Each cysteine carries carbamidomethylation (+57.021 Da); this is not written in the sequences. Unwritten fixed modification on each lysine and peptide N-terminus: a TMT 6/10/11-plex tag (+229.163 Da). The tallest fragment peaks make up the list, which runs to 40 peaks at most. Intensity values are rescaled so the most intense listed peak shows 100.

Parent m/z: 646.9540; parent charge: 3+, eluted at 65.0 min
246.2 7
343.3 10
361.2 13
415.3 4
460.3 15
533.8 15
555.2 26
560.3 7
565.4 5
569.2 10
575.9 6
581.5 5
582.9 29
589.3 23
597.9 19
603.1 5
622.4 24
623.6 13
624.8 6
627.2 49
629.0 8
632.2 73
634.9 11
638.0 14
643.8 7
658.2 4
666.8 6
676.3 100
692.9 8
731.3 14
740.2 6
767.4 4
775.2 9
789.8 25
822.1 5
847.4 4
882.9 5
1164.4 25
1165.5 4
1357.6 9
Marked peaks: 246.2 y2 +AR, 361.2 y3 +D, 460.3 y4 +V, 589.3 y5 +E, 676.3 y6 +S, 775.2 y7 +V, 692.9 y12++, 343.3 b1 +I, 555.2 b3 +PD, 767.4 b5 +PD, 1164.4 b8 +S(+79.97)DD, 582.9 b8++, 632.2 b9++ +V, 740.2 b11++ +SE, 847.4 b13++ +VD, 882.9 b14++ +A, 658.2 y6-H2O, 643.8 y12-H3PO4++, 533.8 b8-H3PO4++, 627.2 b10-H3PO4++, 666.8 b10-H2O++, 731.3 b11-H2O++, 789.8 b12++ or y14-H2O++
What it could be: {"IPDPDS(+79.97)DDVSEVDAR": "99%"}
Chemical formula: C74[13C]4H125N19[15N]O35P
Calculated monoisotopic mass: 1937.8458 Da
Intensity explained: 75%
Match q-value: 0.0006
Protein match: SWI/SNF-related matrix-associated actin-dependent regulator of chromatin subfamily A member 4 (SMARCA4, P51532)
Measured neutral mass: 1937.840 Da
Residues whose order the peaks leave open: P2-D3, P4-D5, S6-D8

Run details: The specimen is from Homo sapiens. Sample conditions: strain: HEK293T; material: cells; extract: phosphopeptide enrichment (Fe-NTA); fraction: 1. The protein sample was treated with trypsin for digestion. The measurements used Orbitrap Fusion Lumos as the mass spectrometer and CID for fragmentation. MS2 resolution: low (0.5 m/z tolerance).